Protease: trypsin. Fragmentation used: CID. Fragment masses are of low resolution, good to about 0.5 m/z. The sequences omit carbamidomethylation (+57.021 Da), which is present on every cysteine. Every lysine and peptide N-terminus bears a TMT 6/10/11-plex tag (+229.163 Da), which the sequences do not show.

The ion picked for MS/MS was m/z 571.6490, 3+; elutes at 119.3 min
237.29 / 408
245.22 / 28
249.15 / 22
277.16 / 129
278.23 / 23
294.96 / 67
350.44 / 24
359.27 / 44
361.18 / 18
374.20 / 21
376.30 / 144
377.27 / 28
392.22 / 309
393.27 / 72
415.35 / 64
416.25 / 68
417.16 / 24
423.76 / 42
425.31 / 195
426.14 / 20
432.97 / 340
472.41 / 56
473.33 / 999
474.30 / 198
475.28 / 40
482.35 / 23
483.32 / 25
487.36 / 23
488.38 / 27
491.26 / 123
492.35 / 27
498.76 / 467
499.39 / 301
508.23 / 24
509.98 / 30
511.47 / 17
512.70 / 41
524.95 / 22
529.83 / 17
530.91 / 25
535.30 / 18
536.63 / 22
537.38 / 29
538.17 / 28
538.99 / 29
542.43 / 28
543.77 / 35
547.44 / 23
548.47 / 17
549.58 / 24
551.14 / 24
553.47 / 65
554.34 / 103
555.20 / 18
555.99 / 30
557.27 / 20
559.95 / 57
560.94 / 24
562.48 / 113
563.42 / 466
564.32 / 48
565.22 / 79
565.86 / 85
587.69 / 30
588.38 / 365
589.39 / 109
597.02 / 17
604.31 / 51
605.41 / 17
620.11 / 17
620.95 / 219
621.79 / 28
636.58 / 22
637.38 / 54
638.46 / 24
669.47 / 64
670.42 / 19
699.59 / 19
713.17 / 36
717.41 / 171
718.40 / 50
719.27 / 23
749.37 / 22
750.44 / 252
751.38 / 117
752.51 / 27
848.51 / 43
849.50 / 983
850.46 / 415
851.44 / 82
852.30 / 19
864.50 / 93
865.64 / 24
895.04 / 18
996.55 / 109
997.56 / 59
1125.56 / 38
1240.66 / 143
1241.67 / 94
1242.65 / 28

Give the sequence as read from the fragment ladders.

Neutral mass 1711.925 Da (precursor m/z 571.6490, 3+).

Beginning at water plus a proton (19.018), read the y ions from the C-terminus:
y1 376.30: +357.28 = K(+229.16)
y2 473.33: +97.03 = P
y3 588.38: +115.05 = D
y4 717.41: +129.03 = E
y5 864.50: +147.09 = F
Gap from the last y ion to MH+: 848.43 = a gap, left open

b ladder, starting at 1.007 for a proton, read from the N-terminus:
b2 508.23: +507.22 = a gap that may be D + Y, or F + M, or M + M(+15.99), after taking off the terminal +229.16 (this step gives no order)
b3 637.38: +129.15 = E
b4 750.44: +113.06 = L/I
b5 849.50: +99.06 = V
b6 996.55: +147.05 = F
b7 1125.56: +129.01 = E
b8 1240.66: +115.10 = D
From the final b ion to the whole peptide (MH+ minus water): 454.26 = a gap that may be K(+229.16) + P (this step gives no order)

These singly charged ions give only part of the sequence: [507.22]ELVFEDPK. L is written for L/I.

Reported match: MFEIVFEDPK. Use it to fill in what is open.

[TMT6plex]-MF weighs 507.272, for the gap of 507.22.
Peptide mass: 1711.926 Da (calculated).

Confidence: 99%
Matched peaks:
- 473.33: y2
- 849.50: b5
- 498.76: b6²⁺
- 563.42: b7²⁺
- 850.46: b5 13C
- 237.29: y2²⁺
- 588.38: y3
- 432.97: y5²⁺
- 750.44: b4
- 620.95: b8²⁺
- 474.30: y2 13C
- 425.31: b5²⁺
- 717.41: y4
- 376.30: y1
- 1240.66: b8
- 491.26: b2-NH3
- 751.38: b4 13C
- 996.55: b6
- 589.39: y3 13C
- 554.34: b7-H2O²⁺
- 1241.67: b8 13C
- 864.50: y5
- 565.86: prec-H2O³⁺
- 997.56: b6 13C
- 637.38: b3
- 718.40: y4 13C
- 1125.56: b7
- 538.99: y7²⁺
- 377.27: y1 13C
- 492.35: b2-NH3 13C
- 865.64: y5 13C
- 638.46: b3 13C
- 508.23: b2
- 482.35: y6²⁺